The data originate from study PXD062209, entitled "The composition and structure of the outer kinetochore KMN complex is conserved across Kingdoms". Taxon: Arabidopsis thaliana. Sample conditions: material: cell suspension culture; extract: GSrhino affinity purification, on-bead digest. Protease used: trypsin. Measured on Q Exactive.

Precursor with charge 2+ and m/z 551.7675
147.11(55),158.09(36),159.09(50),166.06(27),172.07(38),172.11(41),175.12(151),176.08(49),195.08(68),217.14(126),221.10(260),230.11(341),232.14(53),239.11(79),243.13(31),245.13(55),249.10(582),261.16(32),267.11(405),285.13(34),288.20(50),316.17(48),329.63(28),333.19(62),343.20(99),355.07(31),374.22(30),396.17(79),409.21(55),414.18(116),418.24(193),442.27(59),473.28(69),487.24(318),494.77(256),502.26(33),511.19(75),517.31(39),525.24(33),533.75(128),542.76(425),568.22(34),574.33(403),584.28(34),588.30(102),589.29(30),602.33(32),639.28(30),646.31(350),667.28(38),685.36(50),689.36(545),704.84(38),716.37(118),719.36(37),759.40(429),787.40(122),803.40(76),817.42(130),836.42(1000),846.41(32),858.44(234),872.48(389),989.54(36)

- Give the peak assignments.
  175.12 y1 +R, 232.14 y2 +G, 418.24 y4 +SV, 517.31 y5 +V, 574.33 y6 +G, 689.36 y7 +D, 836.42 y8 +F, 487.24 y9 2+ +H, 267.11 b2 +EH, 414.18 b3 +F, 158.09 y1-NH3, 249.10 b2-H2O, 396.17 b3-H2O, 511.19 b4-H2O, 568.22 b5-H2O, 667.28 b6-H2O, 542.76 parent-H2O 2+, 343.20 GVSV internal

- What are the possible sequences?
  #1 EHFDGVSVGR [high, 99%]

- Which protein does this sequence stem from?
  Small ribosomal subunit protein mS75 (GCD1, Q9LVA9), residues 90 to 99 (not unique: other genes encoding it, 3).